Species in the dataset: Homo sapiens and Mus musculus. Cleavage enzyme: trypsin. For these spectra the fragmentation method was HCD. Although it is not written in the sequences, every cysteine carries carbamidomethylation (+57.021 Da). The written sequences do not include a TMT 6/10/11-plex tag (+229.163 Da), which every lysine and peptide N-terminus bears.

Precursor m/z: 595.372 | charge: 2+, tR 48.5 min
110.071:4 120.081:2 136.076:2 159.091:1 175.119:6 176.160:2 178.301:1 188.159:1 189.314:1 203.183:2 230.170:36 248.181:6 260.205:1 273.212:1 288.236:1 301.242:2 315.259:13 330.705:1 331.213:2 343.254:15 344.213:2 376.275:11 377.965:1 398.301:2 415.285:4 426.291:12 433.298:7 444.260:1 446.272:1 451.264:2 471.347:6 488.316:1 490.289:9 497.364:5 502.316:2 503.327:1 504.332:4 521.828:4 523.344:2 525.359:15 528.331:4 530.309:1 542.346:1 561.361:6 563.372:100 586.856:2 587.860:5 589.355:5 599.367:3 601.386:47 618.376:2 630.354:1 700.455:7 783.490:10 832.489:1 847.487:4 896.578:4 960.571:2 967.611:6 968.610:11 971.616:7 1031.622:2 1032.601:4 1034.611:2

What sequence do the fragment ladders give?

With a charge of 2+, the precursor at m/z 595.372 amounts to 1188.729 Da as a neutral molecule.

y ladder (C-terminus first), start = water + proton (19.018):
y1 376.275: +357.257 = K(+229.16)
y2 433.298: +57.023 = G
y3 504.332: +71.034 = A
y4 601.386: +97.054 = P
y5 700.455: +99.069 = V
y6 847.487: +147.032 = M(+15.99)
Last y -> MH+ (whole peptide): 342.25 = L/I with the terminal +229.16

b series, N-terminal end first, starting from the mass of a proton (1.007):
b1 343.254: +342.247 = L/I with the terminal +229.16
b2 490.289: +147.035 = M(+15.99)
b3 589.355: +99.066 = V

Matched peptide: LM[+15.9949]VPAGK. Calculated mass: 1188.731 Da. These steps cannot tell L from I.

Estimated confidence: confident
Marked peaks: 376.28 (y1); 433.30 (y2); 504.33 (y3); 601.39 (y4); 700.46 (y5); 847.49 (y6); 343.25 (b1); 490.29 (b2); 589.36 (b3); 415.29 (y2-18); 783.49 (y6-64); 426.29 (b2-64); 525.36 (b3-64); 315.26 (a1); 561.36 (a3); 563.37 (precursor-64^2); 586.86 (precursor-17^2); 230.17 (cleaved tag)